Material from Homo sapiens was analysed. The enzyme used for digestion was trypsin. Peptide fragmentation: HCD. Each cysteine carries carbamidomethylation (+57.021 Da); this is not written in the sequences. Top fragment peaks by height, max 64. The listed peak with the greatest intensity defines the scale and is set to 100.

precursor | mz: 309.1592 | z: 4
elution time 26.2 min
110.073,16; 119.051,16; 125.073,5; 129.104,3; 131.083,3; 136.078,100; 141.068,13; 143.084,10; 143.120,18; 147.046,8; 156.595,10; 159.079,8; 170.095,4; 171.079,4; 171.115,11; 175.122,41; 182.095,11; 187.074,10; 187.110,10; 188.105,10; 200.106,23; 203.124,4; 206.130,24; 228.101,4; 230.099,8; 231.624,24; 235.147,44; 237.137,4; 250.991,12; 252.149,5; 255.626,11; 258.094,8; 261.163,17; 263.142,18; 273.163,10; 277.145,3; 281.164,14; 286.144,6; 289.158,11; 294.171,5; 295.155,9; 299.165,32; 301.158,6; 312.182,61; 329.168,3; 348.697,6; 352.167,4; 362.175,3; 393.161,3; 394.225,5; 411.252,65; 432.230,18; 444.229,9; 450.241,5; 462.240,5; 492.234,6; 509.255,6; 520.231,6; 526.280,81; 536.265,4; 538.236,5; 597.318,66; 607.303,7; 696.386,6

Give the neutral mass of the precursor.
1232.608 Da, from (m/z − 1.00728) × 4.

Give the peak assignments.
{"immonium Y": 136.078, "y4": 526.280, "y5": 597.318, "y3": 411.252, "y2": 312.182, "a2": 235.147, "y1": 175.122, "y5^2+": 299.165, "y3^2+": 206.130, "b2": 263.142, "VA-28 internal": 143.120, "immonium H": 110.073, "VA internal": 171.115, "AD internal": 187.074, "y2^2+": 156.595, "y2-17": 295.155, "AD-28 internal": 159.079, "y6": 696.386, "VAD internal": 286.144, "y6^2+": 348.697, "b5-18": 520.231, "y4-17": 509.255, "y2-18": 294.171, "b5": 538.236, "y3-17": 394.225, "VH internal": 237.137, "DVH internal": 352.167}

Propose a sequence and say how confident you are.
YVGSMVADVHR (99%)

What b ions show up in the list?
b2 and b5.

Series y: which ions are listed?
y1, y2, y3, y4, y5 and y6.

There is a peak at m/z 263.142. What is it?
The ion b2 accounts for m/z 263.142: the first 2 residues (YV), charge 1+.

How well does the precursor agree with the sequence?
Theory gives m/z 309.1566; the error is then +8.5 ppm.